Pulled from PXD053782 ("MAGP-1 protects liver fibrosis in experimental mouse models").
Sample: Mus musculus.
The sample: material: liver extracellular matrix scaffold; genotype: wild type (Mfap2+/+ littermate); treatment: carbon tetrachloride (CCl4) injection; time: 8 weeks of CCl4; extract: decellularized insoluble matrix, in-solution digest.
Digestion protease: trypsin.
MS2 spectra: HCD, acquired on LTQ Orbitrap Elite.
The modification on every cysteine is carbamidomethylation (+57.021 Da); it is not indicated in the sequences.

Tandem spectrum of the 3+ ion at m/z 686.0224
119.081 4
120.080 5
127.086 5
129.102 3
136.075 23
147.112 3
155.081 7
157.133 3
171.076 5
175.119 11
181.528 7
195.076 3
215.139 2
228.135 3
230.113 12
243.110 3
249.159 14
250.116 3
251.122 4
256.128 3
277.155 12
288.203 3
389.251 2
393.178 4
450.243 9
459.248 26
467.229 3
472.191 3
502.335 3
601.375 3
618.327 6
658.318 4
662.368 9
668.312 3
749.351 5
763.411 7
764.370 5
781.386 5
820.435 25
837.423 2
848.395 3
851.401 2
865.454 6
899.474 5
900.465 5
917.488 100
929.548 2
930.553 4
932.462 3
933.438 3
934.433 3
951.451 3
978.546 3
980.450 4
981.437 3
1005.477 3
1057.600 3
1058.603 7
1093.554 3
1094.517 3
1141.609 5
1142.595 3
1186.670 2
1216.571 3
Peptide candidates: {"LYVQNYTSAVPGTCLTIR": 0.99}
Modifications: only the fixed ones
Formula: C91H146N24O28S
Monoisotopic mass: 2055.0459 Da
Intensity explained: 65%
Bond coverage: 11 of 17
Protein: Sorting nexin-27 (Snx27, Q3UHD6)
Species: Mus musculus
Neutral mass: 2055.045 Da
Identified fragments:
119.081 4 unknown
120.080 5 unknown
127.086 5 int PG-CO
129.102 3 unknown
136.075 23 Y immonium
147.112 3 unknown
155.081 7 int PG
157.133 3 unknown
171.076 5 unknown
175.119 11 y(1)
181.528 7 unknown
195.076 3 unknown
215.139 2 int LT
228.135 3 int VQ
230.113 12 unknown
243.110 3 int QN
249.159 14 a(2)
250.116 3 unknown
251.122 4 unknown
256.128 3 int PGT
277.155 12 b(2)
288.203 3 y(2)
389.251 2 y(3)
393.178 4 unknown
450.243 9 y(8)-H2O++
459.248 26 y(8)++
467.229 3 unknown
472.191 3 unknown
502.335 3 y(4)
601.375 3 unknown
618.327 6 b(5)
658.318 4 unknown
662.368 9 y(5)
668.312 3 unknown
749.351 5 unknown
763.411 7 y(6)
764.370 5 unknown
781.386 5 b(6)
820.435 25 y(7)
837.423 2 unknown
848.395 3 unknown
851.401 2 unknown
865.454 6 unknown
899.474 5 y(8)-H2O
900.465 5 y(8)-NH3
917.488 100 y(8)
929.548 2 unknown
930.553 4 unknown
932.462 3 unknown
933.438 3 unknown
934.433 3 unknown
951.451 3 b(8)-H2O
978.546 3 unknown
980.450 4 unknown
981.437 3 unknown
1005.477 3 unknown
1057.600 3 unknown
1058.603 7 unknown
1093.554 3 unknown
1094.517 3 unknown
1141.609 5 unknown
1142.595 3 unknown
1186.670 2 unknown
1216.571 3 unknown